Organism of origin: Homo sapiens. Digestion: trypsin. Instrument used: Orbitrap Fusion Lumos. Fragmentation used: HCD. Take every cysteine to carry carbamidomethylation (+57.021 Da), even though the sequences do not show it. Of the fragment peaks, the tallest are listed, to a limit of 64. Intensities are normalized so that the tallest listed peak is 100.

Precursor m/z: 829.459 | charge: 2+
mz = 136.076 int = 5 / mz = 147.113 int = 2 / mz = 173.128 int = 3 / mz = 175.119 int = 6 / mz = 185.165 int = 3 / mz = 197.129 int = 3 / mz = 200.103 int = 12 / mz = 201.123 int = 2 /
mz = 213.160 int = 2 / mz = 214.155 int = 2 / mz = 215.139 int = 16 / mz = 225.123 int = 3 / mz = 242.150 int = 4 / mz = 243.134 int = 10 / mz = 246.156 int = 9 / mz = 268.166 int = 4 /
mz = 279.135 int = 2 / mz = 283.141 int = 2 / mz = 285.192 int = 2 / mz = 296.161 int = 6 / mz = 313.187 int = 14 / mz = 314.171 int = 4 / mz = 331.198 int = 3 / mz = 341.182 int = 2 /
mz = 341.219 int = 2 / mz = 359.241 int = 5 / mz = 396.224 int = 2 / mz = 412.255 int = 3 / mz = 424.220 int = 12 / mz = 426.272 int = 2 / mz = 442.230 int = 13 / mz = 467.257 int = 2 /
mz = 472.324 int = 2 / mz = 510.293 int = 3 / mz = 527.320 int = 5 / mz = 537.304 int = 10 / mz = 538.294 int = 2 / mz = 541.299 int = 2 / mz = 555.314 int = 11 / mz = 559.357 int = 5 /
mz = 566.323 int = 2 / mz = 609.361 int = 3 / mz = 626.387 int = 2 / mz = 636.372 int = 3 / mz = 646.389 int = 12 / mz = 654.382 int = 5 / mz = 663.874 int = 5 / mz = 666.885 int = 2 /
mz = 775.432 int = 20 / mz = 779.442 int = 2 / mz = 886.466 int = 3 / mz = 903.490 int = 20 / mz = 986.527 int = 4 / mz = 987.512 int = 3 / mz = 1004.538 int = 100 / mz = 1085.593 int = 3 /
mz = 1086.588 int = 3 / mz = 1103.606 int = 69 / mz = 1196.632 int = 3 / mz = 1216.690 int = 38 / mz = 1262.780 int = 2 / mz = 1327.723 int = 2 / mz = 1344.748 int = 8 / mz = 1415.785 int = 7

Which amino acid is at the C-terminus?
Arginine (R)

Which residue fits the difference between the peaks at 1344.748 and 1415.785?
The step is 71.037; alanine (A) has residue mass 71.037 and matches it.

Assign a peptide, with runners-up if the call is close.
ELAQLVTQQ[+0.9840]SSLIAR (near certain, 99%)

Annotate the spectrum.
173.128 (internal-VT-CO), 175.119 (y1), 185.165 (internal-LV-CO), 200.103 (internal-AQ), 201.123 (internal-VT), 213.160 (internal-LV), 214.155 (internal-QL-CO), 215.139 (a2), 225.123 (b2-H2O), 242.150 (internal-QL), 243.134 (b2), 246.156 (y2), 296.161 (b3-H2O), 313.187 (internal-LAQ), 314.171 (b3), 341.219 (internal-QLV), 359.241 (y3), 412.255 (internal-AQLV), 424.220 (b4-H2O), 426.272 (internal-LAQL), 442.230 (b4), 472.324 (y4), 527.320 (a5), 537.304 (b5-H2O), 555.314 (b5), 559.357 (y5), 626.387 (a6), 636.372 (b6-H2O), 646.389 (y6), 654.382 (b6), 663.874 (y12-H2O 2+), 775.432 (y7), 886.466 (y8-NH3), 903.490 (y8), 986.527 (y9-H2O), 987.512 (y9-NH3), 1004.538 (y9), 1085.593 (y10-H2O), 1086.588 (y10-NH3), 1103.606 (y10), 1216.690 (y11), 1327.723 (y12-NH3), 1344.748 (y12), 1415.785 (y13)